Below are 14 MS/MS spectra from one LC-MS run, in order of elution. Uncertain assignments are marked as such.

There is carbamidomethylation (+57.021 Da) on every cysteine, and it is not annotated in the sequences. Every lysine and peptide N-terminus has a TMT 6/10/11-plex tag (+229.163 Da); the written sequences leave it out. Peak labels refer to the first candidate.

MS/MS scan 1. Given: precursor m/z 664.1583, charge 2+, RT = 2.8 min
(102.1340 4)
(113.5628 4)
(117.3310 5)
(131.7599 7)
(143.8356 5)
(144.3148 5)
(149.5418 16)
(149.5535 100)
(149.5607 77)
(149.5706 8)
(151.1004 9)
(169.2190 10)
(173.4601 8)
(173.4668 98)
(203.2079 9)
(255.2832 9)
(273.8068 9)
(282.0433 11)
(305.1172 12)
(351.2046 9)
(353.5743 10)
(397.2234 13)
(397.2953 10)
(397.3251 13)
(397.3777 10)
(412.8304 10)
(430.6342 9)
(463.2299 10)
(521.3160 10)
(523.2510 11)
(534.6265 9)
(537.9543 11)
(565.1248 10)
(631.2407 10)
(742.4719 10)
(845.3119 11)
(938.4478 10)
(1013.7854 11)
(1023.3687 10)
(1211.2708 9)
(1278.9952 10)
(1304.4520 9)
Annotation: none
Candidate: unknown

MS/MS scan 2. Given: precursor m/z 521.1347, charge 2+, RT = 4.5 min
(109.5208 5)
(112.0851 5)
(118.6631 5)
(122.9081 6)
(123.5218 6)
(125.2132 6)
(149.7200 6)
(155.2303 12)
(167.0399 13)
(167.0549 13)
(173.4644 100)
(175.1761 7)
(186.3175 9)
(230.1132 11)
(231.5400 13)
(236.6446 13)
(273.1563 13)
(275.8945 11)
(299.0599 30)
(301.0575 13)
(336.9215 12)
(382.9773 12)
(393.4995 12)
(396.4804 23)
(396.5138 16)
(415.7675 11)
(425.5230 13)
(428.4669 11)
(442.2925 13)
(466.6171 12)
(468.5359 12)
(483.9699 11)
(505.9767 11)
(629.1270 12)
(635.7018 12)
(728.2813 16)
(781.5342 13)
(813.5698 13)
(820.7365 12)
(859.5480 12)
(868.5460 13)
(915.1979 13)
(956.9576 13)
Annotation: none
Candidate: no reliable match

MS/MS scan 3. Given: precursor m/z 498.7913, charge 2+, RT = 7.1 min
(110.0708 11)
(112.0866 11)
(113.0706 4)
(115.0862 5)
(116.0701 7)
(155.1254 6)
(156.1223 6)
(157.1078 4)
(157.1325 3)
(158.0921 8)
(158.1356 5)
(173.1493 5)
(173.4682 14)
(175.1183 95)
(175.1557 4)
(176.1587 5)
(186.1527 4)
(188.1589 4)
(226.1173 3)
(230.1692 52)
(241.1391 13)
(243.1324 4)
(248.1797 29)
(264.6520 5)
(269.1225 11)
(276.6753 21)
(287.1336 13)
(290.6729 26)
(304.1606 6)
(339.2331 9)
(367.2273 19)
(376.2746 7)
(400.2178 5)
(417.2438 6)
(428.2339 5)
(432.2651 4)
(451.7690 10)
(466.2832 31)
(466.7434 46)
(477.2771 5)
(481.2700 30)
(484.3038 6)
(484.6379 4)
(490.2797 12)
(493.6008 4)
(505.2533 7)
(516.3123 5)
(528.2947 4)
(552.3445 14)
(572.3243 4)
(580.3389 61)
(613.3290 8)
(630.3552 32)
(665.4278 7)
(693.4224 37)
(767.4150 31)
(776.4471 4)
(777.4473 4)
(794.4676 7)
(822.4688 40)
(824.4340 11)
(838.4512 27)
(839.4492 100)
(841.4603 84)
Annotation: none
Candidate: none found

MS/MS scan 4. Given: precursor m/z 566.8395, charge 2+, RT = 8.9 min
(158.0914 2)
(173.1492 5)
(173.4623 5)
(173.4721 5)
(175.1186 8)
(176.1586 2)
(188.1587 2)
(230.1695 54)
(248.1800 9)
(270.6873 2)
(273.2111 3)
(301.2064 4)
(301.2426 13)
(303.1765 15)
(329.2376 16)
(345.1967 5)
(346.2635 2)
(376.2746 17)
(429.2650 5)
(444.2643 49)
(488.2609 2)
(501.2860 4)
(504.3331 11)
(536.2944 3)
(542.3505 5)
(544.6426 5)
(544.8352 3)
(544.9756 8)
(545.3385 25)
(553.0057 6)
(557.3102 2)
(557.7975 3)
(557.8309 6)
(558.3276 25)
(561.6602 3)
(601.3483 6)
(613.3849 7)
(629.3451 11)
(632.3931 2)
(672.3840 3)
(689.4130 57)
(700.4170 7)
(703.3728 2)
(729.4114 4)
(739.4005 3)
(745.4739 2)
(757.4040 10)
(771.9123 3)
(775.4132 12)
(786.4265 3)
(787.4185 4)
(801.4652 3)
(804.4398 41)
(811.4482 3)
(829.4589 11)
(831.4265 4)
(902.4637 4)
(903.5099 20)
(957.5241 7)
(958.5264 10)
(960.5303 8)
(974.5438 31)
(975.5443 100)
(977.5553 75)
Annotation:
230.1695  intact tag
301.2426  a1
329.2376  b1
376.2746  y1
444.2643  b2
501.2860  b3
557.8309  p-H2O++
558.3276  p-NH3++
632.3931  y4
672.3840  y5-NH3
689.4130  y5
729.4114  a6
757.4040  b6
786.4265  y6-H2O
787.4185  y6-NH3
804.4398  y6
Candidate: VDGGQAK, doubtful; else VDGQGAK, doubtful; else VDGGAQK, doubtful
Two adjacent residues could be the other way round.
Further peaks fit a co-eluting peptide: AQLASEQR (2+, m/z 566.32): y1 175.1186, y2 303.1765, b2 429.2650, b3 542.3505, b4 613.3849, b5 700.4170, y6 703.3728, b6 829.4589, y7 831.4265, b7 957.5241

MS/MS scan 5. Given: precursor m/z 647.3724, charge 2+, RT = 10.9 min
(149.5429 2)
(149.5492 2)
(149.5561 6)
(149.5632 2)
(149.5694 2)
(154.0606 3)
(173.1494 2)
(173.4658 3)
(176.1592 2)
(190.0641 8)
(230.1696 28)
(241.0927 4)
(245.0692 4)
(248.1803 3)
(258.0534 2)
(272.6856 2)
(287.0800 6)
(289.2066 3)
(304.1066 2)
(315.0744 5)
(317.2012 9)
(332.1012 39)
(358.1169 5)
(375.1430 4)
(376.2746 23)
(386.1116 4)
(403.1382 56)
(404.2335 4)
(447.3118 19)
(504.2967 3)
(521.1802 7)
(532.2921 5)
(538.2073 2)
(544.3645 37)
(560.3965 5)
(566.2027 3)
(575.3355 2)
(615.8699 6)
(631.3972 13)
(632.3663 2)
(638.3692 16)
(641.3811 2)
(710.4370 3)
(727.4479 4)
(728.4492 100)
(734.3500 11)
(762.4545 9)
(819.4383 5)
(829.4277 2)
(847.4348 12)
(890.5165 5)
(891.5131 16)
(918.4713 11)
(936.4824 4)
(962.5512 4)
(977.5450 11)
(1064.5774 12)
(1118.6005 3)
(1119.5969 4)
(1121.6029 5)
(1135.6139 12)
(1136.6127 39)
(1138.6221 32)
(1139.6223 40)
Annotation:
230.1696  intact tag
289.2066  a1
317.2012  b1
376.2746  y1
404.2335  b2
504.2967  a3
532.2921  b3
638.3692  p-H2O++
762.4545  y5
890.5165  y6
918.4713  b7
977.5450  y7
Candidate: SSQEGTVK, doubtful

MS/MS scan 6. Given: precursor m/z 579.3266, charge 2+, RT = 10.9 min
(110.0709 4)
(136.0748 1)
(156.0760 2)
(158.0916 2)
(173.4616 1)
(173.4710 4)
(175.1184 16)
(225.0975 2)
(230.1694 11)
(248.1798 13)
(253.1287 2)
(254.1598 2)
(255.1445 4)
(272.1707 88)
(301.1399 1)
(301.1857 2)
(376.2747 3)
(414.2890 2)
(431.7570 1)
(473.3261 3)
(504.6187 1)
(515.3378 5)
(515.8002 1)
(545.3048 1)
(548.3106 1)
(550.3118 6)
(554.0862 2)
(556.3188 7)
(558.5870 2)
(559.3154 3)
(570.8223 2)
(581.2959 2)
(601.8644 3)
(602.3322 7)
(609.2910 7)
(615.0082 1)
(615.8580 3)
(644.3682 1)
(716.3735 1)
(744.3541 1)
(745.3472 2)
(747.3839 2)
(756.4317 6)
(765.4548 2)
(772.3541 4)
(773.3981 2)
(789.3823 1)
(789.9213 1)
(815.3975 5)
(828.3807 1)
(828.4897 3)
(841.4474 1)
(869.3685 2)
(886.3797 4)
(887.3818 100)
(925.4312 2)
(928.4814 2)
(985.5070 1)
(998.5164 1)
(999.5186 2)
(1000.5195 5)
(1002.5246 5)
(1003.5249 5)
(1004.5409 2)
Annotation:
158.0916  y1-NH3
175.1184  y1
230.1694  intact tag
556.3188  y5
602.3322  b4
716.3735  b5
773.3981  b6
841.4474  y8
Candidate: SAVDNGPIR, tentative; else SAVDNGIPR, doubtful
Two adjacent residues could be the other way round.

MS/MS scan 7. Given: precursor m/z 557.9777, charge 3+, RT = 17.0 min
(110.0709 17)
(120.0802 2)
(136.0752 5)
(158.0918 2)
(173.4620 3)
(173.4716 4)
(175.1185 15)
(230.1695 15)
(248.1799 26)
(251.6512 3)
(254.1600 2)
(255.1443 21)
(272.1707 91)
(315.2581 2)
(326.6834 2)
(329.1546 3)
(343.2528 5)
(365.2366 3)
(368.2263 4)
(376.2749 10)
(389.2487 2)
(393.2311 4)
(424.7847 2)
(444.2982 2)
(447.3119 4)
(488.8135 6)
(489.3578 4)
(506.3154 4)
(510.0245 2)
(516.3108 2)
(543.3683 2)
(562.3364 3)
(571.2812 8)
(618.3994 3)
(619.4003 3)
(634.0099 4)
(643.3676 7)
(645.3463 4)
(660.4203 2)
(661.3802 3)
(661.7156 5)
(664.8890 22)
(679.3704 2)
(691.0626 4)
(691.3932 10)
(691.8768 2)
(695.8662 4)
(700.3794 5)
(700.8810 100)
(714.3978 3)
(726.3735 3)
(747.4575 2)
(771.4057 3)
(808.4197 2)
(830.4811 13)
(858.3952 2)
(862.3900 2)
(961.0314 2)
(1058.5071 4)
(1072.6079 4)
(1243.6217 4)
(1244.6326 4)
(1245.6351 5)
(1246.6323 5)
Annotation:
158.0918  y1-NH3
175.1185  y1
230.1695  intact tag
254.1600  y2-H2O
255.1443  y2-NH3
272.1707  y2
315.2581  a1
329.1546  internal GRD
343.2528  b1
444.2982  b2
543.3683  b3
643.3676  b10++
691.8768  b11-H2O++
700.8810  b11++
830.4811  b6
1072.6079  b8
Candidate: ITVTADIEGRDPR, fairly confident

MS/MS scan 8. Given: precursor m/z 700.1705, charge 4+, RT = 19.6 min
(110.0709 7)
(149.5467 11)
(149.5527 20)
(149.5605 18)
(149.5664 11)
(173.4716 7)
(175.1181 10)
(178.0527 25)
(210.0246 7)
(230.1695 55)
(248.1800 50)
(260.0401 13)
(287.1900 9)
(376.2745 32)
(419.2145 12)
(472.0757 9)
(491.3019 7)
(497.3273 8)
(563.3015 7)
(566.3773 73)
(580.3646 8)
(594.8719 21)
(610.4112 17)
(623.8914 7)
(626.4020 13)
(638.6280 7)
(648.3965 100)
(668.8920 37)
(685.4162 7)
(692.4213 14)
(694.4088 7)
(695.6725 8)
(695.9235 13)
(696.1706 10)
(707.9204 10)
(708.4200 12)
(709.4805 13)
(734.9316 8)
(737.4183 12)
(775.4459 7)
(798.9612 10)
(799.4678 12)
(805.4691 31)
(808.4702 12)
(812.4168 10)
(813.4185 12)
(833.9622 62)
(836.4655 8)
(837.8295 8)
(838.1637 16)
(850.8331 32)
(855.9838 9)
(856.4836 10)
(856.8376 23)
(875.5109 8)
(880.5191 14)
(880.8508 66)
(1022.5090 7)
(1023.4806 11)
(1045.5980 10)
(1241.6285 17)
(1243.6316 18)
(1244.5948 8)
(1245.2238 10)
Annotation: none
Candidate: unidentified

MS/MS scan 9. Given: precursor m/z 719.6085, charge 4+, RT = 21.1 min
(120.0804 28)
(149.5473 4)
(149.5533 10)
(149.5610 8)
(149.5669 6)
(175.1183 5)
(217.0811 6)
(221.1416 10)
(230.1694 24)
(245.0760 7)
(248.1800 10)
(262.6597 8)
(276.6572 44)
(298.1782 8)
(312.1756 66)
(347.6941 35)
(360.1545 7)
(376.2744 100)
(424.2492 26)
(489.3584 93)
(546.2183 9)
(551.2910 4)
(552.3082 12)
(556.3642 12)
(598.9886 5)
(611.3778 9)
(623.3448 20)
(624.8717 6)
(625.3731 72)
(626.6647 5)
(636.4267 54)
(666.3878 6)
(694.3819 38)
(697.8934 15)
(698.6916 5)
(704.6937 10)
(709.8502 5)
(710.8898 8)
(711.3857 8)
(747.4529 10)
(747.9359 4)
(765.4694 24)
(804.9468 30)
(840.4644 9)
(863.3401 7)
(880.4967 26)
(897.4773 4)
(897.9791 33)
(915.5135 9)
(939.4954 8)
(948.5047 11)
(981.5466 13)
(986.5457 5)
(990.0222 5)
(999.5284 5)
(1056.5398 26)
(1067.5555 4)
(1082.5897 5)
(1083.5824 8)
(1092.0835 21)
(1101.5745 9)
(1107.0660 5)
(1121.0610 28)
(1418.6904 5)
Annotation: none
Candidate: unassigned
Seems to contain ions of: GHQAAPTKPFDADTTDEFLK (4+, m/z 719.89): y1 376.2744, b2 424.2492, y2 489.3584, b3 552.3082, b4 623.3448, y3 636.4267, b5 694.3819, y4 765.4694, y5 880.4967, y6 981.5466, y7 1082.5897

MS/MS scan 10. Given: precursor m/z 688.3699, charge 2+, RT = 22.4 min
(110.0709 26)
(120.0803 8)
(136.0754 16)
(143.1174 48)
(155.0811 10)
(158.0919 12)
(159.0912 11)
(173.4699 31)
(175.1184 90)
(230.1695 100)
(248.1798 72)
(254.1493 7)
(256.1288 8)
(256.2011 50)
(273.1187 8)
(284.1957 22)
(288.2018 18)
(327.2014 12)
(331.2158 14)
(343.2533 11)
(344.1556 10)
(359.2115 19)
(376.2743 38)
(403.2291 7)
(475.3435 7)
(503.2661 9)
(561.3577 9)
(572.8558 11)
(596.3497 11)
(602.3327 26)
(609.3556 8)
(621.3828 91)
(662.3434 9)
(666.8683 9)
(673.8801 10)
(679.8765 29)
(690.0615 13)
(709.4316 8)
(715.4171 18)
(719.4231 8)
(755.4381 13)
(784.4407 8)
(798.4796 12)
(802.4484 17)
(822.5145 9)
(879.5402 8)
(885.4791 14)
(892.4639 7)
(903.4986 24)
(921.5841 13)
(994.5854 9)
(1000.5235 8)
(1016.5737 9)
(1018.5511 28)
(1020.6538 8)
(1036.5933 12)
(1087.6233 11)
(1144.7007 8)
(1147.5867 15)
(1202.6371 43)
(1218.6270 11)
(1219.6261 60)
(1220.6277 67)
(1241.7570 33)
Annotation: none
Candidate: not identified

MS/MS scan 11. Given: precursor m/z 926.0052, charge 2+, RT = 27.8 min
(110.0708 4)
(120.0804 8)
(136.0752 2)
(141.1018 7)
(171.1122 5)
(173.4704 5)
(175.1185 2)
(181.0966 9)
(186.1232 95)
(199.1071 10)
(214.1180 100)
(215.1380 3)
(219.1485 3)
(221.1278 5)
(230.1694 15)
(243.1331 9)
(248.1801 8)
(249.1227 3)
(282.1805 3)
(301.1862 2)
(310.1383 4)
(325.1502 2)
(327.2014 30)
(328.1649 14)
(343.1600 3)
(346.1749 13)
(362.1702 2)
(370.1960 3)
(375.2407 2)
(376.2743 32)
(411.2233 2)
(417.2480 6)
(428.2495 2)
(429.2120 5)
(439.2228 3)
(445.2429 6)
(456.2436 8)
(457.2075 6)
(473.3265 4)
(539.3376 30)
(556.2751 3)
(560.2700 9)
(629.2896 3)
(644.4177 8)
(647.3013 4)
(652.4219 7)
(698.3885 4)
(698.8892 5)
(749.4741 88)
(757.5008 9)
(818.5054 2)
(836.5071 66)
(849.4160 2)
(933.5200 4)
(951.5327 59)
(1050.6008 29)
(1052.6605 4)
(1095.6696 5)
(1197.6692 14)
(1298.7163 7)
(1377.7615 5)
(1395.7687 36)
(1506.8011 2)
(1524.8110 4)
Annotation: none
Candidate: no peptide assigned

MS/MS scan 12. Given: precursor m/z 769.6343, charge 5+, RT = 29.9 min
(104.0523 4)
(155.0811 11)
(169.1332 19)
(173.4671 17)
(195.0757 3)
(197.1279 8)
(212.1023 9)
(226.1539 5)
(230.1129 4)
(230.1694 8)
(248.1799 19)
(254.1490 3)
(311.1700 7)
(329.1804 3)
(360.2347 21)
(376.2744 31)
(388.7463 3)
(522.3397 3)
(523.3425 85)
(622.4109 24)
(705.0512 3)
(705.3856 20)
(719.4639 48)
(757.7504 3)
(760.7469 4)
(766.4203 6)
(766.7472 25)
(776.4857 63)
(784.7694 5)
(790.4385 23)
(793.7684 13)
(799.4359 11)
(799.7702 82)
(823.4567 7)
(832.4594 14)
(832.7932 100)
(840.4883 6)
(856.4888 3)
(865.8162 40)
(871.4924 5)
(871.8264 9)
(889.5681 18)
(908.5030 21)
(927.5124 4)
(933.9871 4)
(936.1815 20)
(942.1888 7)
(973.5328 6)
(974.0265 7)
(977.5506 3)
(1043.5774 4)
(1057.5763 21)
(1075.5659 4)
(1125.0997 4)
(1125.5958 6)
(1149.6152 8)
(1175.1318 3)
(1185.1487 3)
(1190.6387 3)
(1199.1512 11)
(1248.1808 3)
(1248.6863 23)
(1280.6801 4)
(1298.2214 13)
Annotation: none
Candidate: unassigned

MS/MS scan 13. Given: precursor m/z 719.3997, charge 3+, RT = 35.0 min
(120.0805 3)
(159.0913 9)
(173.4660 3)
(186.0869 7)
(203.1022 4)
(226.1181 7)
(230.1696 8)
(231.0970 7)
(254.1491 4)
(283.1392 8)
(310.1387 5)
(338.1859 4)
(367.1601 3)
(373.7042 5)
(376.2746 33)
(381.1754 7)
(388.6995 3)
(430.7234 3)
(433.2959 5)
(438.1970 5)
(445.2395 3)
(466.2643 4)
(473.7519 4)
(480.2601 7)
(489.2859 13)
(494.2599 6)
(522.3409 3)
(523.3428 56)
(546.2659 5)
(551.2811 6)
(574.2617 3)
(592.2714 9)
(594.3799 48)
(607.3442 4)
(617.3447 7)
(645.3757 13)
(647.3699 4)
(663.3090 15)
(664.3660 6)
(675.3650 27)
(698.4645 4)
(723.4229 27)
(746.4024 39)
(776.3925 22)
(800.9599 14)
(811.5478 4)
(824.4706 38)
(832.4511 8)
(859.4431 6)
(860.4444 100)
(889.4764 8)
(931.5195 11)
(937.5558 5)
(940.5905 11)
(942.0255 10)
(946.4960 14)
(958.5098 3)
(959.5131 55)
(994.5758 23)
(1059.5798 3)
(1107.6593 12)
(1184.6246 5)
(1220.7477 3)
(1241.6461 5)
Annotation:
159.0913  W immonium
230.1696  intact tag
376.2746  y1
433.2959  y2
645.3757  y4
698.4645  b4
811.5478  b5
940.5905  b6
Candidate: IIEILEWEAGQPDGK, tentative

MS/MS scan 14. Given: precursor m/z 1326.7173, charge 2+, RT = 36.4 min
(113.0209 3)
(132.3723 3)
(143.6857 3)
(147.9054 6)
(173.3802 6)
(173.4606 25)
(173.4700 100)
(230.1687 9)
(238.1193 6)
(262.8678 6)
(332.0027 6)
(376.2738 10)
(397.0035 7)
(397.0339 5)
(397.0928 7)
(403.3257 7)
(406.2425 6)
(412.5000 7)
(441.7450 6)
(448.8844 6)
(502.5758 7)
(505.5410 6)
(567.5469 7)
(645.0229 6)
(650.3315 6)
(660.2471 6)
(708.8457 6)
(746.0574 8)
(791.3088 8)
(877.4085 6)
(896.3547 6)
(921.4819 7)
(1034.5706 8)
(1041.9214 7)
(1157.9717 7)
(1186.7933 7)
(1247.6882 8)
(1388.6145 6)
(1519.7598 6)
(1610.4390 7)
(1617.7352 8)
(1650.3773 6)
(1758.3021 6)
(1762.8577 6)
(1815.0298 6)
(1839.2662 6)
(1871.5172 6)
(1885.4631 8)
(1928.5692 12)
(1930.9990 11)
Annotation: none
Candidate: none found

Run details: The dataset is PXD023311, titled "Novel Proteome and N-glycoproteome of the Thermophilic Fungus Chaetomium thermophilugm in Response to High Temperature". The biological source of the sample is Thermochaetoides thermophila. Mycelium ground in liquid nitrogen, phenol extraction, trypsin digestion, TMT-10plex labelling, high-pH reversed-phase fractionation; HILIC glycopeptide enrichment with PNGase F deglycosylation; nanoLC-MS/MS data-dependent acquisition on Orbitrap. Sample details: strain: CGMCC 3.17990; material: mycelium; medium: CCM medium; time: 3 days growth; temperature: 30, 50 and 55 °C mixed in one TMT set; fraction: 14. Cleavage enzyme: trypsin. The measurements used Q Exactive Plus as the mass spectrometer and HCD for fragmentation.